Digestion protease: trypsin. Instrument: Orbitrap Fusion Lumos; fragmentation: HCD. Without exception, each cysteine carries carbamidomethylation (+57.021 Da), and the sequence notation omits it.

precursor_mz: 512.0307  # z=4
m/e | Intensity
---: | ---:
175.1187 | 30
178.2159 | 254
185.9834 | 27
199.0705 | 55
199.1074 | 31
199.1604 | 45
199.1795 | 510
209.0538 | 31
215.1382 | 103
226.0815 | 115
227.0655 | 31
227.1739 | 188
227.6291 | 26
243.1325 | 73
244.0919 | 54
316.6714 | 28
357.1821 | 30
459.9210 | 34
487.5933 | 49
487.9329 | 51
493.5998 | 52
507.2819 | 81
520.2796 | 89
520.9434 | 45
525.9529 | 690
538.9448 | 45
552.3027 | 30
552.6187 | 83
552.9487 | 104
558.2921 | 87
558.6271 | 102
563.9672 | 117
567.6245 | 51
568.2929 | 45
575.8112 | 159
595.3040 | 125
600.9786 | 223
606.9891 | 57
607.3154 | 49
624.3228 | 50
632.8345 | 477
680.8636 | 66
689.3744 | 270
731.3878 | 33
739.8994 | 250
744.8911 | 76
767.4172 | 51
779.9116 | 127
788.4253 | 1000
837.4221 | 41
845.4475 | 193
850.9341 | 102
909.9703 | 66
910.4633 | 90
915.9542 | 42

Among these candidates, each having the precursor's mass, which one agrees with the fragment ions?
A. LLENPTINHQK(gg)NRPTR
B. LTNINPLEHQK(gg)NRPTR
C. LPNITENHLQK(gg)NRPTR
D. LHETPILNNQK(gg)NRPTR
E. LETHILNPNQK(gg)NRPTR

A
Counting the matched b and y ions gives 14 for A, 6 for B, 6 for C, 4 for D and 5 for E.

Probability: 0.99
Peak labels: y1 at 175.1187 | internal PT at 199.1074 | a2 at 199.1795 | internal TI at 215.1382 | internal EN-H2O at 226.0815 | b2 at 227.1739 | internal LE at 243.1325 | internal EN at 244.0919 | y10(3+) at 459.9210 | y11(3+) at 493.5998 | y7(2+) at 507.2819 | y12(3+) at 525.9529 | y13(3+) at 563.9672 | y8(2+) at 575.8112 | y9(2+) at 632.8345 | y10-NH3(2+) at 680.8636 | y10(2+) at 689.3744 | y11-NH3(2+) at 731.3878 | y11(2+) at 739.8994 | y12-NH3(2+) at 779.9116 | y12(2+) at 788.4253 | y13(2+) at 845.4475 | y14(2+) at 909.9703